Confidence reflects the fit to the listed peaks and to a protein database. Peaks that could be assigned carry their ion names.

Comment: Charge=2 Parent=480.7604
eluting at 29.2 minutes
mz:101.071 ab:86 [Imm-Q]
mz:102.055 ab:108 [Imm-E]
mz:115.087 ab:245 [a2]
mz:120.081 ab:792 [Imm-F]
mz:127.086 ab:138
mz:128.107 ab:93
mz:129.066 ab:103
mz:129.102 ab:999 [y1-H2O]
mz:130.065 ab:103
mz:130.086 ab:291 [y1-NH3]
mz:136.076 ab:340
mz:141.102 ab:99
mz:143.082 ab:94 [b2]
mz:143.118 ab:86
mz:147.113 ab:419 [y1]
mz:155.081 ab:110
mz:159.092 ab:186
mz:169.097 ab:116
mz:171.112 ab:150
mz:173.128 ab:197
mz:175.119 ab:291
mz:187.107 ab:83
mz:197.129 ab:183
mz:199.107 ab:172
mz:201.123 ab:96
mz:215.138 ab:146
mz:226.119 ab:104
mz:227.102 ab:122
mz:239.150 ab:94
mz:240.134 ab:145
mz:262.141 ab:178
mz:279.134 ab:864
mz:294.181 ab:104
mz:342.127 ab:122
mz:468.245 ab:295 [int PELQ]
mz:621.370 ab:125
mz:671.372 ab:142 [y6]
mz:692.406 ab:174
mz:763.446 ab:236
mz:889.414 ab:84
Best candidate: AAFGPELQK
Match confidence: probable
PTMs: none | Monoisotopic mass: 959.5076 Da | Share of listed intensity explained: 41% | Backbone bonds with an ion: 3 of 8 | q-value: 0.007 | Protein match: Translocator of the inner chloroplast envelope membrane 110k (Tic110, B7GEF3) | Position in protein: 620-628 | Observed mass: 959.506 Da | Order not fixed by the main ion series: G4-Q8

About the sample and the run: The biological material was derived from Phaeodactylum tricornutum. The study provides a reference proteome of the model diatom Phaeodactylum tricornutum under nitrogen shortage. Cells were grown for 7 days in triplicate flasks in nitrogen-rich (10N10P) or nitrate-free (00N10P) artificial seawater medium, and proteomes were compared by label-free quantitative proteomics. Experimental condition: strain: Pt1 CCMP2561; material: cells; time: 7 days. The sample was digested using trypsin. The measurements used Q Exactive HF as the mass spectrometer and HCD for fragmentation.